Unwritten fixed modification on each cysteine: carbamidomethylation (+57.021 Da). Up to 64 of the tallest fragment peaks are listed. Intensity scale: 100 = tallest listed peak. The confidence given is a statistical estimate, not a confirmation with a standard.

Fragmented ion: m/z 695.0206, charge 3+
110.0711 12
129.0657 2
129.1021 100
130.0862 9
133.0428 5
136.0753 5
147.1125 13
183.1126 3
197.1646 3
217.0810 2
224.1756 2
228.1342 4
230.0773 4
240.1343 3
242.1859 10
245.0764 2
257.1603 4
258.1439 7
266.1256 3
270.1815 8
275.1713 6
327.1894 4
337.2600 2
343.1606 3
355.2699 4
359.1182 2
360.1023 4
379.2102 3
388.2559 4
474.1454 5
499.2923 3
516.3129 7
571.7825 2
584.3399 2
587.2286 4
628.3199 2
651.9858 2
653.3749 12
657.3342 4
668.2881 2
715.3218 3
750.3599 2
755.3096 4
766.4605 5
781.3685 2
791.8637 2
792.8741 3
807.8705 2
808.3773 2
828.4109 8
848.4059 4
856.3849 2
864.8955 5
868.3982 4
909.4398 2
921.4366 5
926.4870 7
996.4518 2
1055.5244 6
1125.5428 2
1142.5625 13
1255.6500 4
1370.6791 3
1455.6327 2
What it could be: {"IKLNDEDLSECLHQIQK": "secure"}
Elemental formula: C88H147N25O31S
Intensity explained: 84%
Bond coverage: 15 of 16
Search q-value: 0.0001
Source protein: Cubilin (CUBN, O60494)
Residues: 71-87
Organism: Homo sapiens
Identified fragments: 110.07: H immonium, 129.10: y1-H2O, 130.09: y1-NH3, 133.04: C(cam) immonium, 147.11: y1, 217.08: int. SE, 224.18: b2-H2O, 228.13: int. LN, 230.08: int. ND, 242.19: b2, 245.08: int. DE, 257.16: y2-H2O, 258.14: y2-NH3, 266.13: int. HQ, 275.17: y2, 327.19: y5²⁺, 337.26: b3-H2O, 343.16: int. LND, 355.27: b3, 359.12: int. NDE, 360.10: int. DED, 379.21: int. LHQ, 388.26: y3, 474.15: int. NDED, 499.29: y4-NH3, 516.31: y4, 571.78: y9²⁺, 584.34: b5, 628.32: y10²⁺, 653.37: y5, 750.36: y12²⁺, 766.46: y6, 807.87: y13²⁺, 808.38: y13²⁺+i, 828.41: b7, 848.41: b14²⁺, 856.38: y14-NH3²⁺, 864.90: y14²⁺, 921.44: y15²⁺, 926.49: y7, 1055.52: y8, 1125.54: y9-NH3, 1142.56: y9, 1255.65: y10, 1370.68: y11

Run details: Derived from Homo sapiens. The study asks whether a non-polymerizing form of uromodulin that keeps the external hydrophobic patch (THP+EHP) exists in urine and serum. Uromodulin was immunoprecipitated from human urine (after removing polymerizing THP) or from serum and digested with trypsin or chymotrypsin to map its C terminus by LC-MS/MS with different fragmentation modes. Experimental condition: material: urine; method: Orbitrap Exploris 480, FAIMS 3 compensation voltages, 180 min gradient. Peptides were produced with trypsin as the protease. Note that fragmentation was by HCD.